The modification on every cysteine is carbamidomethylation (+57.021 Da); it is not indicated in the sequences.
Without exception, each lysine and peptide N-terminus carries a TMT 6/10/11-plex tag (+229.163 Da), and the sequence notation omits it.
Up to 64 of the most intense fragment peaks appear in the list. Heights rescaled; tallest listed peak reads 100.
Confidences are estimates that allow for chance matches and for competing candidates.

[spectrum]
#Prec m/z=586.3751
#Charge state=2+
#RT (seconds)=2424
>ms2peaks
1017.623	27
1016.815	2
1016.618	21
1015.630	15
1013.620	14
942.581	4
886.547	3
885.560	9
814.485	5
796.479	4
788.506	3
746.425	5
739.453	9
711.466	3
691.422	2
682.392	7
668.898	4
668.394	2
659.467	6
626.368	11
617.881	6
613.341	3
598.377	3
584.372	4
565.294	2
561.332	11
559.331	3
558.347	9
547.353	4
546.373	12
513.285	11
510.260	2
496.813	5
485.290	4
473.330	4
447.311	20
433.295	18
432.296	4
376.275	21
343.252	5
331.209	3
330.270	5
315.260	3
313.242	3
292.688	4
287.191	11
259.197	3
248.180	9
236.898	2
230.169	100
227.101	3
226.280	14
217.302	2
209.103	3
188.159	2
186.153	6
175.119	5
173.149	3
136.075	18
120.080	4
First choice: GPELLGK, confident, 99%
Molecular formula: C48[13C]8H96N10[15N]2O14
Calculated mass: 1170.7378 Da
Bond coverage: 6 of 6
Precursor neutral mass: 1170.736 Da
Order not fixed by the main ion series: none
Assigned peaks: 230.169 tag ion, 259.197 a1, 287.191 b1, 376.275 y1, 433.295 y2, 485.290 a3, 513.285 b3, 546.373 y3, 598.377 a4, 626.368 b4, 659.467 y4, 739.453 b5, 788.506 y5, 796.479 b6, 885.560 y6

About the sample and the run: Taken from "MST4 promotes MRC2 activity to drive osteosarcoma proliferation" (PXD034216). Derived from Homo sapiens. Sample conditions: strain: SaOS-2; material: osteosarcoma cells; tmt mix: MST4 overexpression and empty vector control, three replicates each. For digestion, trypsin was used. Mass spectrometer Orbitrap Fusion, fragmentation HCD.